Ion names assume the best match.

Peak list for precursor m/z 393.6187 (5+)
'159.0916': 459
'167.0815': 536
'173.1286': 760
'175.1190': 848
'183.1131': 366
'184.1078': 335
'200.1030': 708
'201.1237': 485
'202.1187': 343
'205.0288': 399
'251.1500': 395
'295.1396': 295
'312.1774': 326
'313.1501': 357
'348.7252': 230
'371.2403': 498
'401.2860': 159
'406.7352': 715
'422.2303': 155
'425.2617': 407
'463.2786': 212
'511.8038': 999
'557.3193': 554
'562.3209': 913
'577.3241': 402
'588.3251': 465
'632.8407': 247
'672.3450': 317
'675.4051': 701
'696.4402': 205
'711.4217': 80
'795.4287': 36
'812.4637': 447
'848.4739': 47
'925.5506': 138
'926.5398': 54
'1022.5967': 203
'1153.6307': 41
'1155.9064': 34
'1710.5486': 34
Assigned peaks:
ion	m/z
a2	173.1286
y1	175.1190
b2-18	183.1131
internal-AQ	200.1030
b2	201.1237
internal-LH	251.1500
internal-PSQ-18	295.1396
y2	312.1774
internal-PSQ	313.1501
y6^2	406.7352
y3	425.2617
y7^2	463.2786
y8^2	511.8038
y4	562.3209
y9^2	577.3241
y10-17^2	632.8407
y5	675.4051
y6	812.4637
y7	925.5506
y8	1022.5967
y9	1153.6307
Suggested sequence: LSPSQVAQMPLHLHLHR, 0.99
Elemental formula: C87H142N28O22S | Precursor error: -0.2 ppm | Bonds covered: 10 of 16 | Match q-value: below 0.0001 | From protein: Mitochondrial mRNA pseudouridine synthase Rpusd3 (Rpusd3, Q14AI6) | Position in protein: 293-309 | Precursor neutral mass: 1963.057 Da

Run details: The sample was obtained from Mus musculus. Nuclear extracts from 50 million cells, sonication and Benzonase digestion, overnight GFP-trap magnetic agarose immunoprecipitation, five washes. Conditions of this sample: material: nuclear extract; extract: GFP-trap immunoprecipitate. For digestion, trypsin was used. Fragment spectra were generated by HCD and measured on Q Exactive HF-X.